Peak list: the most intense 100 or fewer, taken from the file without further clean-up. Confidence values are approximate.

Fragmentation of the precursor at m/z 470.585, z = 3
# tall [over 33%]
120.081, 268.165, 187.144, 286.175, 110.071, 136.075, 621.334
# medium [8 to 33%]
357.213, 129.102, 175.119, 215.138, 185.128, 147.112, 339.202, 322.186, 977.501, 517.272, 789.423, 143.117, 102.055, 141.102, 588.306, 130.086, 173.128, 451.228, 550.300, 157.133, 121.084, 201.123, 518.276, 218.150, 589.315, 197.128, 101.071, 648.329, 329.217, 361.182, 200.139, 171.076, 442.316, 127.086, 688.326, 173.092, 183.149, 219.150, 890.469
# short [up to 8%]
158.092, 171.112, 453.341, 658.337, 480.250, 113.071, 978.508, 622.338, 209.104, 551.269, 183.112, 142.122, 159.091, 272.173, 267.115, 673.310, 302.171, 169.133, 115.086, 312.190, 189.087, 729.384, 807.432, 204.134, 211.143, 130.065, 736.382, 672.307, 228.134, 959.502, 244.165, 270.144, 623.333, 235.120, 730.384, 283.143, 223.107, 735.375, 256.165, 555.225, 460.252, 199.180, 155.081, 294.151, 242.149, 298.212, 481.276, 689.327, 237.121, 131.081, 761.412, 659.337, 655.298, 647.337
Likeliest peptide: LTLSM(+57.02)SVAVEFR, probability 0.40; alternatively none of these, probability 0.60
Neutral mass: 1408.733 Da
Ions assigned: {"120.081": "F immonium", "187.144": "a2+", "621.334": "y5+", "357.213": "internal-SVAV", "175.119": "y1+", "215.138": "b2+", "322.186": "y2+", "789.423": "b7+", "102.055": "E immonium", "451.228": "y3+", "550.300": "y4+", "121.084": "F immonium 13C", "197.128": "b2-H2O+", "158.092": "y1-NH3+", "622.338": "y5+ 13C", "302.171": "internal-TLS", "807.432": "y7+"}

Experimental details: Sample from Mus musculus. Recorded for this sample: genotype: wild type. Digestion of the proteins employed trypsin. Spectra were recorded on Q Exactive Plus using HCD fragmentation.